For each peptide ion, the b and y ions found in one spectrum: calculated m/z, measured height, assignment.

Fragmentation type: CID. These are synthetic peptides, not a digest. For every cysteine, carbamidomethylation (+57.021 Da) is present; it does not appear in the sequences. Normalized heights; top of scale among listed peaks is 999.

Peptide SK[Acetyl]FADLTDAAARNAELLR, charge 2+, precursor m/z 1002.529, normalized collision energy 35
mz=401.2871 int=100 (y3)
mz=405.2133 int=50 (b3)
mz=476.2504 int=20 (b4)
mz=530.3297 int=30 (y4)
mz=542.8147 int=609 (y10^2)
mz=591.2773 int=40 (b5)
mz=600.3282 int=40 (y11^2)
mz=601.3668 int=40 (y5)
mz=645.3279 int=20 (b12^2)
mz=650.8521 int=20 (y12^2)
mz=704.3614 int=40 (b6)
mz=707.3940 int=999 (y13^2)
mz=715.4097 int=110 (y6)
mz=764.9075 int=50 (y14^2)
mz=800.4261 int=40 (y15^2)
mz=802.3892 int=10 (b15^2)
mz=805.4091 int=20 (b7)
mz=858.9312 int=10 (b16^2)
mz=871.5108 int=20 (y7)
mz=873.9603 int=80 (y16^2)
mz=915.4733 int=10 (b17^2)
mz=920.4360 int=80 (b8)
mz=942.5479 int=20 (y8)
mz=959.0131 int=70 (y17^2)
mz=1013.5851 int=60 (y9)
mz=1062.5103 int=20 (b10)
mz=1084.6222 int=450 (y10)
mz=1199.6492 int=30 (y11)
mz=1289.6484 int=50 (b12)
mz=1403.6914 int=30 (b13)
mz=1474.7285 int=20 (b14)
mz=1603.7711 int=120 (b15)
mz=1716.8551 int=20 (b16)
mz=1829.9392 int=90 (b17)

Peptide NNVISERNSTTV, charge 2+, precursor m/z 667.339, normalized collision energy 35
mz=219.1339 int=150 (y2)
mz=229.0931 int=250 (b2)
mz=320.1816 int=60 (y3)
mz=328.1616 int=799 (b3)
mz=407.2137 int=60 (y4)
mz=441.2456 int=300 (b4)
mz=447.2198 int=30 (y8^2)
mz=464.2358 int=30 (b8^2)
mz=503.7618 int=50 (y9^2)
mz=507.7518 int=30 (b9^2)
mz=521.2566 int=180 (y5)
mz=528.2776 int=90 (b5)
mz=553.2960 int=350 (y10^2)
mz=558.2756 int=130 (b10^2)
mz=608.7994 int=430 (b11^2)
mz=610.3175 int=130 (y11^2)
mz=657.3203 int=120 (b6)
mz=677.3577 int=170 (y6)
mz=806.4003 int=160 (y7)
mz=813.4213 int=150 (b7)
mz=893.4323 int=789 (y8)
mz=927.4643 int=110 (b8)
mz=1006.5164 int=999 (y9)
mz=1014.4963 int=180 (b9)
mz=1105.5848 int=330 (y10)
mz=1115.5439 int=470 (b10)
mz=1216.5917 int=20 (b11)

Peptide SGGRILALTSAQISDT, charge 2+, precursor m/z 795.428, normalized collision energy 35
mz=235.0925 int=10 (y2)
mz=322.1245 int=40 (y3)
mz=358.1833 int=30 (b4)
mz=435.2086 int=110 (y4)
mz=471.2674 int=70 (b5)
mz=478.7798 int=10 (b10^2)
mz=514.2984 int=40 (b11^2)
mz=563.2672 int=160 (y5)
mz=578.3276 int=410 (b12^2)
mz=584.3515 int=440 (b6)
mz=634.3043 int=50 (y6)
mz=634.8697 int=629 (b13^2)
mz=655.3886 int=430 (b7)
mz=678.3857 int=240 (b14^2)
mz=721.3363 int=210 (y7)
mz=723.4016 int=30 (y14^2)
mz=735.8992 int=519 (b15^2)
mz=768.4727 int=999 (b8)
mz=822.3840 int=400 (y8)
mz=869.5203 int=619 (b9)
mz=935.4680 int=230 (y9)
mz=956.5524 int=220 (b10)
mz=1006.5051 int=200 (y10)
mz=1027.5895 int=420 (b11)
mz=1119.5892 int=60 (y11)
mz=1155.6481 int=500 (b12)
mz=1232.6732 int=20 (y12)
mz=1268.7321 int=380 (b13)
mz=1355.7642 int=30 (b14)

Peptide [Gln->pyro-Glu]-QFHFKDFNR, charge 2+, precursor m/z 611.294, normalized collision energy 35
mz=175.1190 int=30 (y1)
mz=272.1212 int=20 (b4^2)
mz=276.1323 int=20 (y4^2)
mz=289.1619 int=70 (y2)
mz=340.1797 int=20 (y5^2)
mz=396.1666 int=899 (b3)
mz=413.7140 int=60 (y6^2)
mz=436.2303 int=739 (y3)
mz=482.2434 int=559 (y7^2)
mz=524.2378 int=50 (b8^2)
mz=543.2350 int=410 (b4)
mz=551.2573 int=899 (y4)
mz=555.7776 int=60 (y8^2)
mz=671.3300 int=210 (b5)
mz=679.3522 int=999 (y5)
mz=786.3569 int=320 (b6)
mz=826.4206 int=859 (y6)
mz=933.4254 int=80 (b7)
mz=963.4796 int=20 (y7)
mz=1047.4683 int=100 (b8)

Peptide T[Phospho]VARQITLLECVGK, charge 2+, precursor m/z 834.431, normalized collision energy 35
mz=303.2027 int=70 (y3)
mz=352.1268 int=20 (b3)
mz=425.7128 int=20 (b7^2)
mz=460.2495 int=30 (y8^2)
mz=463.2333 int=210 (y4)
mz=508.2279 int=30 (b4)
mz=516.7916 int=30 (y9^2)
mz=538.7968 int=60 (b9^2)
mz=580.8208 int=20 (y10^2)
mz=592.2759 int=210 (y5)
mz=603.3181 int=80 (b10^2)
mz=636.2865 int=60 (b5)
mz=658.8714 int=130 (y11^2)
mz=683.3334 int=100 (b11^2)
mz=694.3900 int=769 (y12^2)
mz=705.3600 int=230 (y6)
mz=732.8677 int=130 (b12^2)
mz=743.9241 int=999 (y13^2)
mz=749.3705 int=220 (b6)
mz=761.3784 int=190 (b13^2)
mz=818.4440 int=110 (y7)
mz=850.4183 int=20 (b7)
mz=919.4918 int=110 (y8)
mz=963.5023 int=130 (b8)
mz=1032.5758 int=50 (y9)
mz=1076.5864 int=150 (b9)
mz=1160.6344 int=80 (y10)
mz=1205.6289 int=100 (b10)
mz=1365.6597 int=30 (b11)
mz=1464.7280 int=60 (b12)
mz=1521.7495 int=30 (b13)

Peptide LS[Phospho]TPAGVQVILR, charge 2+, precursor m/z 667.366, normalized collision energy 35
mz=281.0897 int=40 (b2)
mz=288.2030 int=260 (y2)
mz=382.1374 int=100 (b3)
mz=392.7556 int=20 (y7^2)
mz=401.2871 int=290 (y3)
mz=428.2742 int=10 (y8^2)
mz=476.8005 int=899 (y9^2)
mz=479.1902 int=60 (b4)
mz=500.3555 int=200 (y4)
mz=527.3244 int=290 (y10^2)
mz=550.2272 int=60 (b5)
mz=607.2487 int=40 (b6)
mz=610.8235 int=180 (y11^2)
mz=628.4141 int=709 (y5)
mz=706.3171 int=10 (b7)
mz=727.4825 int=110 (y6)
mz=784.5040 int=410 (y7)
mz=834.3757 int=20 (b8)
mz=855.5411 int=90 (y8)
mz=933.4442 int=20 (b9)
mz=952.5938 int=999 (y9)
mz=1046.5282 int=20 (b10)
mz=1053.6415 int=70 (y10)
mz=1159.6123 int=40 (b11)

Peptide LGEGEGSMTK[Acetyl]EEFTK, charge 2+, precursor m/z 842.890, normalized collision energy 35
mz=248.1605 int=20 (y2)
mz=300.1554 int=50 (b3)
mz=357.1768 int=20 (b4)
mz=395.2289 int=140 (y3)
mz=486.2195 int=80 (b5)
mz=524.2715 int=210 (y4)
mz=528.2575 int=10 (y8^2)
mz=543.2409 int=20 (b6)
mz=600.2843 int=10 (y10^2)
mz=630.2729 int=40 (b7)
mz=653.3141 int=360 (y5)
mz=664.8055 int=10 (y11^2)
mz=693.3163 int=100 (y12^2)
mz=757.8376 int=130 (y13^2)
mz=761.3134 int=60 (b8)
mz=769.8376 int=20 (b14^2)
mz=786.3483 int=170 (y14^2)
mz=823.4196 int=350 (y6)
mz=862.3611 int=30 (b9)
mz=924.4673 int=679 (y7)
mz=1032.4667 int=70 (b10)
mz=1055.5078 int=440 (y8)
mz=1142.5398 int=330 (y9)
mz=1161.5093 int=100 (b11)
mz=1199.5613 int=999 (y10)
mz=1290.5519 int=100 (b12)
mz=1328.6039 int=130 (y11)
mz=1385.6254 int=230 (y12)
mz=1437.6202 int=70 (b13)
mz=1538.6680 int=50 (b14)

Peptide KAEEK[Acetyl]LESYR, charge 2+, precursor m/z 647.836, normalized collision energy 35
mz=200.1394 int=30 (b2)
mz=329.1819 int=60 (b3)
mz=338.1823 int=70 (y2)
mz=425.2143 int=569 (y3)
mz=458.2245 int=80 (b4)
mz=554.2569 int=410 (y4)
mz=583.7880 int=30 (y9^2)
mz=628.3301 int=120 (b5)
mz=667.3409 int=519 (y5)
mz=741.4141 int=180 (b6)
mz=837.4465 int=609 (y6)
mz=870.4567 int=360 (b7)
mz=957.4888 int=80 (b8)
mz=966.4891 int=490 (y7)
mz=1095.5317 int=669 (y8)
mz=1120.5521 int=100 (b9)
mz=1166.5688 int=999 (y9)

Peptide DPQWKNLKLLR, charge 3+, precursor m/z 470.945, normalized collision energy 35
mz=378.7581 int=125 (y6^2)
mz=401.2871 int=500 (y3)
mz=442.8056 int=250 (y7^2)
mz=529.3820 int=125 (y4)
mz=535.8453 int=999 (y8^2)
mz=599.8746 int=375 (y9^2)

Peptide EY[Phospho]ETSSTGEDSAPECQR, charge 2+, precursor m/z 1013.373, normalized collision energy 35
mz=373.0795 int=60 (b2)
mz=463.2082 int=60 (y3)
mz=502.1221 int=30 (b3)
mz=592.2508 int=10 (y4)
mz=603.1698 int=10 (b4)
mz=689.3035 int=999 (y5)
mz=690.2018 int=350 (b5)
mz=760.3406 int=140 (y6)
mz=762.8152 int=10 (y14^2)
mz=777.2339 int=20 (b6)
mz=827.3365 int=30 (y15^2)
mz=847.3727 int=140 (y7)
mz=878.2816 int=20 (b7)
mz=935.3030 int=10 (b8)
mz=948.8513 int=20 (y16^2)
mz=962.3996 int=140 (y8)
mz=1064.3456 int=30 (b9)
mz=1091.4423 int=30 (y9)
mz=1148.4636 int=120 (y10)
mz=1179.3726 int=40 (b10)
mz=1249.5114 int=100 (y11)
mz=1266.4045 int=50 (b11)
mz=1336.5433 int=60 (y12)
mz=1337.4417 int=220 (b12)
mz=1423.5754 int=30 (y13)
mz=1524.6230 int=30 (y14)
mz=1563.5370 int=20 (b14)
mz=1851.6262 int=20 (b16)

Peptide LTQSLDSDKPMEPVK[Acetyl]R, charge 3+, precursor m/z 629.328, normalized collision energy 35
mz=215.1390 int=60 (b2)
mz=271.1765 int=90 (y4^2)
mz=343.1976 int=30 (b3)
mz=345.2245 int=20 (y2)
mz=430.2296 int=60 (b4)
mz=444.2929 int=40 (y3)
mz=449.7444 int=280 (y7^2)
mz=513.7919 int=100 (y8^2)
mz=541.3456 int=330 (y4)
mz=543.3137 int=130 (b5)
mz=571.3054 int=100 (y9^2)
mz=608.7975 int=50 (b11^2)
mz=614.8214 int=160 (y10^2)
mz=658.3406 int=80 (b6)
mz=670.3882 int=100 (y5)
mz=672.3348 int=989 (y11^2)
mz=673.3188 int=160 (b12^2)
mz=721.8452 int=20 (b13^2)
mz=728.8768 int=420 (y12^2)
mz=745.3727 int=20 (b7)
mz=771.3795 int=20 (b14^2)
mz=772.3929 int=999 (y13^2)
mz=801.4287 int=40 (y6)
mz=836.4222 int=879 (y14^2)
mz=856.4322 int=20 (b15^2)
mz=860.3996 int=60 (b8)
mz=886.9460 int=220 (y15^2)
mz=898.4815 int=80 (y7)
mz=988.4946 int=80 (b9)
mz=1216.5878 int=10 (b11)
mz=1345.6304 int=20 (b12)

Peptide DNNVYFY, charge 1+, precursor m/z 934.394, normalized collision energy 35
mz=329.1496 int=10 (y2)
mz=344.1201 int=80 (b3)
mz=443.1885 int=430 (b4)
mz=492.2129 int=60 (y3)
mz=591.2813 int=20 (y4)
mz=606.2518 int=649 (b5)
mz=705.3243 int=20 (y5)
mz=753.3203 int=999 (b6)